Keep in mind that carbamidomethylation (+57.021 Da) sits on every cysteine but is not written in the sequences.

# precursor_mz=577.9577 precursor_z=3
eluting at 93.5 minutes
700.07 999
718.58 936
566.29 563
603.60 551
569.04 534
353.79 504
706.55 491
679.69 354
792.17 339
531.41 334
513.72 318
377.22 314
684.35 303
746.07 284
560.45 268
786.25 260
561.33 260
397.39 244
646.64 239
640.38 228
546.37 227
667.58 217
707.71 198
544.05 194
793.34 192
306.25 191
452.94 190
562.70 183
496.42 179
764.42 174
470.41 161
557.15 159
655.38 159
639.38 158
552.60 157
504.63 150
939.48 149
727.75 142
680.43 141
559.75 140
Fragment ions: {"397.39": "y3", "496.42": "y4", "706.55": "y6", "353.79": "y6²⁺", "727.75": "y14²⁺", "939.48": "b9", "470.41": "b9²⁺", "513.72": "b10²⁺", "562.70": "b11²⁺", "707.71": "y6 M+1"}
Likeliest peptide: MFGFQAEGASPIVQNK(+8) (75%)
Measured neutral mass: 1730.851 Da

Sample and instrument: Derived from Staphylococcus aureus subsp. aureus str. Newman. The proteins were cleaved with trypsin. Dissociation method: CID. The fragment scans are low resolution (about ±0.5 m/z).